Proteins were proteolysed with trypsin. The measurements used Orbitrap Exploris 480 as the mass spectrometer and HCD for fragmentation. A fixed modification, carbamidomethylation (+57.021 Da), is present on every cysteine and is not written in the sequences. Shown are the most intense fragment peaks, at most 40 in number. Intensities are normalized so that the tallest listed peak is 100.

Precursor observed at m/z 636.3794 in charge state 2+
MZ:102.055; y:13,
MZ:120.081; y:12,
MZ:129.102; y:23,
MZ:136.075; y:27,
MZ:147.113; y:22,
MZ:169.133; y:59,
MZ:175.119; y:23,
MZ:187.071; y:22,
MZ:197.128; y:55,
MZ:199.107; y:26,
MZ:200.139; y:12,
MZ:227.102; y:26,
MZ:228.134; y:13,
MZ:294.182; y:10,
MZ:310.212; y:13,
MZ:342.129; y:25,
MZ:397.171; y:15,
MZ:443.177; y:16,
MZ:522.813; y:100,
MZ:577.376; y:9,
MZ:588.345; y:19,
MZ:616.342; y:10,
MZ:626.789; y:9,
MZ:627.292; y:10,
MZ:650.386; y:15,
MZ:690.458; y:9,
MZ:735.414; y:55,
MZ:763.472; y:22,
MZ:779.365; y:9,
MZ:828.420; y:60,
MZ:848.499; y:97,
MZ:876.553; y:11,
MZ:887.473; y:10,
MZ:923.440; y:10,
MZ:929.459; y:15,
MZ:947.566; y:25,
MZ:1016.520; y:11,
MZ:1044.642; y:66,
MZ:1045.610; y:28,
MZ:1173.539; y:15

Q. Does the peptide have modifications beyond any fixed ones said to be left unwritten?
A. Nope.

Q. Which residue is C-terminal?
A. R (arginine).

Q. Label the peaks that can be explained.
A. y1 = 175.119; y5 = 588.345; y6 = 735.414; y7 = 848.499; y8 = 947.566; y9²⁺ = 522.813; b3 = 228.134; a3 = 200.139; int. IPV = 310.212; imm F = 120.081

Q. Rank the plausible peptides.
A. GGIPVLFNSIVR
Estimated confidence: 0.99